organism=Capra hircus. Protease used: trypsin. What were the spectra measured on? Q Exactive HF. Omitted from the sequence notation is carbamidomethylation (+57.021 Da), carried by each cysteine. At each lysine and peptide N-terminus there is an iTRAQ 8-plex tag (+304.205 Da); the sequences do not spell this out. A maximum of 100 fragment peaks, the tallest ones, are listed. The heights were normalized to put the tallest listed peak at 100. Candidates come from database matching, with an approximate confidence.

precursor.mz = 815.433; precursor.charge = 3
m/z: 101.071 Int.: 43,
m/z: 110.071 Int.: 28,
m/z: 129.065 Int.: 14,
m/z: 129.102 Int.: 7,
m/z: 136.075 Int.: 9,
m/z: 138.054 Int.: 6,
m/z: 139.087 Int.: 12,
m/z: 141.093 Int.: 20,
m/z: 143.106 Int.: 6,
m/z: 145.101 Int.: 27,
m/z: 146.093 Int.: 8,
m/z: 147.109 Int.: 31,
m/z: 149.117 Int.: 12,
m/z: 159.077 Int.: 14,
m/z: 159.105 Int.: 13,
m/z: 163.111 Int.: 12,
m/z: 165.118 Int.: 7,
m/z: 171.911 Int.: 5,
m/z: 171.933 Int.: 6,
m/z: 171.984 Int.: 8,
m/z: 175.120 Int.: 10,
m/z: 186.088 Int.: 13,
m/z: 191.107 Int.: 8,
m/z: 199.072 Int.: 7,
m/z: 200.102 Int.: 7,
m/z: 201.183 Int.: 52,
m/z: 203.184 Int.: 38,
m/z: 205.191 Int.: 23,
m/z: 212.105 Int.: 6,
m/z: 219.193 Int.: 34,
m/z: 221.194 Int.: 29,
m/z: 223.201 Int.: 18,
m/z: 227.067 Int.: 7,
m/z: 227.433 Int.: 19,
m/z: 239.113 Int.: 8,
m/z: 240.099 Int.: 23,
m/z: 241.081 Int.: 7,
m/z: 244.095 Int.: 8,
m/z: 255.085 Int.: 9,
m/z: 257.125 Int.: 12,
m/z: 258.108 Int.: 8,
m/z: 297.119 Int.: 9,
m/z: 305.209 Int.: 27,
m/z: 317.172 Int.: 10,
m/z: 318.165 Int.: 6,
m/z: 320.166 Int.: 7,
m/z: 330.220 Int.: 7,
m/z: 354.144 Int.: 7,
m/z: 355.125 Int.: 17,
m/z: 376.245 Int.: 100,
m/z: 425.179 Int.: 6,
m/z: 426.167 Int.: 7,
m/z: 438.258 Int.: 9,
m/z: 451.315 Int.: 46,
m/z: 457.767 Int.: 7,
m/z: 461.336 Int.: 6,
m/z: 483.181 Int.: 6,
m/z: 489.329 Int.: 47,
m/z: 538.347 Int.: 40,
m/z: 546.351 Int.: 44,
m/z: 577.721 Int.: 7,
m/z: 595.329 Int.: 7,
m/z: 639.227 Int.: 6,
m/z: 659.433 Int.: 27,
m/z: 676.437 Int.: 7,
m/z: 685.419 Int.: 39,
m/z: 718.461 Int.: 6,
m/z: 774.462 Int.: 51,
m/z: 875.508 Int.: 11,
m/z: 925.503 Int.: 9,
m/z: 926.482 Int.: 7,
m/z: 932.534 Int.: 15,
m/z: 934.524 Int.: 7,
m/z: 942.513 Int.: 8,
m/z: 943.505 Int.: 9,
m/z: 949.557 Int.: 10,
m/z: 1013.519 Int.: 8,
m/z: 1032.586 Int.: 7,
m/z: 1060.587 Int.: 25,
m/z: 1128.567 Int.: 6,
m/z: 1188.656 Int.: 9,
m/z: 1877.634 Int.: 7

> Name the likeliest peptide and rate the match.
ALGLDTGQQQDAQEFSK
Confidence: 0.99
Also possible: nothing close

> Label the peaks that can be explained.
Q immonium at 101.071; intact tag at 305.209; b1 at 376.245; y1 at 451.315; a2 at 461.336; b2 at 489.329; y2 at 538.347; b3 at 546.351; b4 at 659.433; y3 at 685.419; b5 at 774.462; b6 at 875.508; b7 at 932.534; y5 at 942.513; a8 at 1032.586; b8 at 1060.587; y7 at 1128.567; b9 at 1188.656

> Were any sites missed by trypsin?
Missed sites: 0.

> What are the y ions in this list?
y1, y2, y3, y5 and y7.

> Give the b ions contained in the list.
b1, b2, b3, b4, b5, b6, b7, b8 and b9.

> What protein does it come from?
Ubiquitin carboxyl-terminal hydrolase 48 (USP48, A0A452FST5), residues 171 to 187.